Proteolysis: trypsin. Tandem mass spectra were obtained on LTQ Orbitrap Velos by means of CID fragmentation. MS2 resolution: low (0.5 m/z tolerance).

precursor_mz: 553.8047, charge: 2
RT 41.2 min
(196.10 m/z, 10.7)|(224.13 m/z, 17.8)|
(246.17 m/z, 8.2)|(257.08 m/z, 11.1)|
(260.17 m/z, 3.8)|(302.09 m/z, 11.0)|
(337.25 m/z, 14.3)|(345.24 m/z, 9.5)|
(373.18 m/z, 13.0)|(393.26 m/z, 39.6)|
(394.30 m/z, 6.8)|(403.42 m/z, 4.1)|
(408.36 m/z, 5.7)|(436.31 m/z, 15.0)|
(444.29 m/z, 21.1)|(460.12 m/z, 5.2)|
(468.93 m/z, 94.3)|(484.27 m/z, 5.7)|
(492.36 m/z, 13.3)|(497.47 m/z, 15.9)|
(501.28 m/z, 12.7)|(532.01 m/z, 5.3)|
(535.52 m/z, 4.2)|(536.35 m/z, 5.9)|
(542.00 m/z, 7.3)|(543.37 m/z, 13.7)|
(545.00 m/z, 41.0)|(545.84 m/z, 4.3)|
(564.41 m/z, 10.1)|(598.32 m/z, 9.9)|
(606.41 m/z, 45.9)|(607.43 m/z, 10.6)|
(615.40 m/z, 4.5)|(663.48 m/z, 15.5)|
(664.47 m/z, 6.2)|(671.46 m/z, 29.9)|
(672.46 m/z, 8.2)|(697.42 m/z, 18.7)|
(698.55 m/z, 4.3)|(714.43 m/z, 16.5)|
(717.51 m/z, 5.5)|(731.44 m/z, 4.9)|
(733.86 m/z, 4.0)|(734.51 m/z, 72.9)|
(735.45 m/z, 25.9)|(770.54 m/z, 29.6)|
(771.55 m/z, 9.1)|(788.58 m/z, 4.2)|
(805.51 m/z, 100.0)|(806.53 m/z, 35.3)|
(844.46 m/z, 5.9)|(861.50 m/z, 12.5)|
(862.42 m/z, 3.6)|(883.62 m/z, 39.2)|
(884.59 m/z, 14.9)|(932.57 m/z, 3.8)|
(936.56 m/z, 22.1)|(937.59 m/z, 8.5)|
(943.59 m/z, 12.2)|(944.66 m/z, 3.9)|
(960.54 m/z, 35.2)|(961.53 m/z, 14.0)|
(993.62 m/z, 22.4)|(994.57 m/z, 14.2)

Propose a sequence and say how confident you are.
LGMAQNVFVK (99%)

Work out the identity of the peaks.
* 246.17 = y2
* 393.26 = y3
* 492.36 = y4
* 606.41 = y5
* 734.51 = y6
* 805.51 = y7
* 403.42 = y7++
* 936.56 = y8
* 468.93 = y8++
* 993.62 = y9
* 497.47 = y9++
* 302.09 = b3
* 373.18 = b4
* 501.28 = b5
* 615.40 = b6
* 714.43 = b7
* 861.50 = b8
* 960.54 = b9
* 717.51 = y6-NH3
* 788.58 = y7-NH3
* 484.27 = b5-NH3
* 598.32 = b6-NH3
* 697.42 = b7-NH3
* 844.46 = b8-NH3
* 943.59 = b9-NH3
* 345.24 = a4
* 932.57 = a9
* 545.00 = precursor-H2O++
* 394.30 = y3 13C
* 607.43 = y5 13C
* 698.55 = b7-NH3 13C
* 735.45 = y6 13C
* 806.53 = y7 13C
* 862.42 = b8 13C
* 937.59 = y8 13C
* 944.66 = b9-NH3 13C
* 961.53 = b9 13C
* 994.57 = y9 13C

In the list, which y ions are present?
y2, y3, y4, y5, y6, y7, y8 and y9.

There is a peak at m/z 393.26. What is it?
m/z 393.26 is assigned as y3, that is, the last 3 residues (FVK), charge 1+.